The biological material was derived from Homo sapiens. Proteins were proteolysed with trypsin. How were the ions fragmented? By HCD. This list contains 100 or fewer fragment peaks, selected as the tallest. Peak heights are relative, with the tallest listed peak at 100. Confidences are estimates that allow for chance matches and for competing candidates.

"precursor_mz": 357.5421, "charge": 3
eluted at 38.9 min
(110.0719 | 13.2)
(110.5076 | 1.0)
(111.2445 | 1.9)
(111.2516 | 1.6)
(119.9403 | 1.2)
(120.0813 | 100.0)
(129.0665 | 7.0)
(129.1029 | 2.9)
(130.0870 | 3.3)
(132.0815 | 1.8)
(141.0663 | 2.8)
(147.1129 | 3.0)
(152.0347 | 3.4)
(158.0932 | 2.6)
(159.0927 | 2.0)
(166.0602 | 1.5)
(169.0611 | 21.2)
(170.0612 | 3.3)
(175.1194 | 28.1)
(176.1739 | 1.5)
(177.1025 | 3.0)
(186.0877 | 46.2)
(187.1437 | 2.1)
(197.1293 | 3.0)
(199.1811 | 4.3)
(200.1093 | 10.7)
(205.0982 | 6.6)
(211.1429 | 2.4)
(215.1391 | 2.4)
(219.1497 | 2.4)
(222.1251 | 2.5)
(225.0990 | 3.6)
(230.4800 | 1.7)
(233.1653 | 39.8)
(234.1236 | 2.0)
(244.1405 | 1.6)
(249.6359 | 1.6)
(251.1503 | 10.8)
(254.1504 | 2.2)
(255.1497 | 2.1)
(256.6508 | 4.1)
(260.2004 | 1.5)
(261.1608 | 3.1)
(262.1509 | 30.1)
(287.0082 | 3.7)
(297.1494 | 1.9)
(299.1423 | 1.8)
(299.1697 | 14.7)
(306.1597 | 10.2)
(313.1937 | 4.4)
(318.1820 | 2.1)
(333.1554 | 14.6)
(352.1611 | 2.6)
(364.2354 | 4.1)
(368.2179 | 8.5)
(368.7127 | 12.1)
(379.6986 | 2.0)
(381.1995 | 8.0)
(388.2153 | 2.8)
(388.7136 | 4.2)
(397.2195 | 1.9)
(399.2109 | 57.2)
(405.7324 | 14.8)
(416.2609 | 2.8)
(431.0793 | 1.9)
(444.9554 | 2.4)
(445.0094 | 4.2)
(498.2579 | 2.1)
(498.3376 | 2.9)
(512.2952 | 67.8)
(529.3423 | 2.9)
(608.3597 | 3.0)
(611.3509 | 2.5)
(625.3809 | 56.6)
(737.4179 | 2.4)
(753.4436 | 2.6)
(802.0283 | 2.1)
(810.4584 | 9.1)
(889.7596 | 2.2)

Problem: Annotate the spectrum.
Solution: 175.1194 y1 +R, 262.1509 y2 +S, 399.2109 y3 +H, 200.1093 y3++, 512.2952 y4 +L, 256.6508 y4++, 625.3809 y5 +L, 313.1937 y5++, 753.4436 y6 +Q, 810.4584 y7 +G, 405.7324 y7++, 261.1608 b2 +LF, 318.1820 b3 +G, 158.0932 y1-NH3, 244.1405 y2-H2O, 381.1995 y3-H2O, 368.2179 y6-H2O++, 368.7127 y6-NH3++, 397.2195 y7-NH3++, 233.1653 a2, 177.1025 internal FG-CO, 186.0877 internal GQ, 205.0982 internal FG, 225.0990 internal HS, 251.1503 internal LH, 299.1697 internal GQL, 333.1554 internal FGQ, 364.2354 internal LLH, 110.0719 imm. H, 120.0813 imm. F

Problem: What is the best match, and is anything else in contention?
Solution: LFGQLLHSR (confidence 99%)

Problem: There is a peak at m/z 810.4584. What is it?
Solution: The peak at m/z 810.4584 comes from y7, that is, the last 7 residues (GQLLHSR), charge 1+.

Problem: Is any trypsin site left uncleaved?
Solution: Missed sites: 0.